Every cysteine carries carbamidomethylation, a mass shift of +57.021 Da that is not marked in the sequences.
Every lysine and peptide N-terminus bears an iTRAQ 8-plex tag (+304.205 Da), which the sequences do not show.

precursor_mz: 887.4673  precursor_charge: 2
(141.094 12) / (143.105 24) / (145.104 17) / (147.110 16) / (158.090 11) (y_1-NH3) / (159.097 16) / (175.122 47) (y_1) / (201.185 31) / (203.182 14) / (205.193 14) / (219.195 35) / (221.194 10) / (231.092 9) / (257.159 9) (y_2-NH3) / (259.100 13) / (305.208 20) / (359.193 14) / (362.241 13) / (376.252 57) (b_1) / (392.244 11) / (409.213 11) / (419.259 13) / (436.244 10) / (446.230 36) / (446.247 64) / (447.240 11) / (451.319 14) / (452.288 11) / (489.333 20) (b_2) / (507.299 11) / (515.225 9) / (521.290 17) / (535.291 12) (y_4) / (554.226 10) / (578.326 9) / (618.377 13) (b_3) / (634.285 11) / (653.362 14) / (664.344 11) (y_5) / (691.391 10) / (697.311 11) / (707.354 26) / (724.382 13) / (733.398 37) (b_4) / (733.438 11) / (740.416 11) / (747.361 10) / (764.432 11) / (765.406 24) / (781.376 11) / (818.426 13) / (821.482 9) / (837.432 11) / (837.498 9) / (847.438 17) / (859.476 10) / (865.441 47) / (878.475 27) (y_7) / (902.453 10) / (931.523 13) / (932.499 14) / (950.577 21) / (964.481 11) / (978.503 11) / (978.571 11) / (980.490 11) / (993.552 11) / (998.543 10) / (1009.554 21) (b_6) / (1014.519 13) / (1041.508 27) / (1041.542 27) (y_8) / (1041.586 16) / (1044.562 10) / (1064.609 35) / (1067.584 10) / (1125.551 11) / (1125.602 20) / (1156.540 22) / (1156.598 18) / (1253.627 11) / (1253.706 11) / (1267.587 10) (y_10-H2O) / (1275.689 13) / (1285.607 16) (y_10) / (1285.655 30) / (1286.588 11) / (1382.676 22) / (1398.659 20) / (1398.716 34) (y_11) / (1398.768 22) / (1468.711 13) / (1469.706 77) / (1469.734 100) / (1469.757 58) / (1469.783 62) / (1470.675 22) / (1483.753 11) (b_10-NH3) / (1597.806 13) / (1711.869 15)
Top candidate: ALEDYITEFNVR (firm)
Elemental formula: C73[13C]7H124N19[15N]O25; Intensity explained: 19%; From protein: Complement component C9 (C9, A0ABI8A5A3); Residues: 502-513; Protein's organism: Felis catus; Order not fixed by the main ion series: F9-V11

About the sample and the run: The origin of the sample is Felis catus. The sample: time: 7 days post-infection. Proteolysis was carried out with trypsin. Instrument for these spectra: TripleTOF 5600.